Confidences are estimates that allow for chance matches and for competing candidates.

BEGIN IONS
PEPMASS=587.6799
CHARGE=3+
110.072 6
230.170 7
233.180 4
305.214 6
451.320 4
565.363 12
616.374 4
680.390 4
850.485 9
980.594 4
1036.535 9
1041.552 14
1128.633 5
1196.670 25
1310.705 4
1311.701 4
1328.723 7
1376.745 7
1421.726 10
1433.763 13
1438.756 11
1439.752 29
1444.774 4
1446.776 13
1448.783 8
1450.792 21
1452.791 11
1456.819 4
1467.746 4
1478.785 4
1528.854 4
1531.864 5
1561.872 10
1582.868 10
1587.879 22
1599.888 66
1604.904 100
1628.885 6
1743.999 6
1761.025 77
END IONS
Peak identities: 110.072: immonium H, 305.214: intact tag, 451.320: y1, 565.363: y2, 616.374: b3-NH3, 680.390: y3, 850.485: b5-NH3, 980.594: b6, 1128.633: y7, 1196.670: b8, 1310.705: b9, 1311.701: b9 13C, 1761.025: precursor
Possible identities: {"(+304.21)-TARPHITDNK(+304.21)": 0.90}
Cleavages seen: 5 of 9
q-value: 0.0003
Protein: Filamin-C (FLNC, A0A9F5IMK9)
Position in protein: 1812-1821
Observed mass: 1760.018 Da
Order taken from the database: T1-R3, P4-I6

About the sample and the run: This one is from Python bivittatus. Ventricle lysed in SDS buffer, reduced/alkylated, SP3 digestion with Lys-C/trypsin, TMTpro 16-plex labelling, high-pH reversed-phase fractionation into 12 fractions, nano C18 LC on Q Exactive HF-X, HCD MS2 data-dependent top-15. The sample: material: heart ventricle tissue; mixed: pooled feeding timepoints (TMT multiplex). Protease used: trypsin. Instrument: Q Exactive HF-X. Note that fragments of known charge are reported as if singly charged.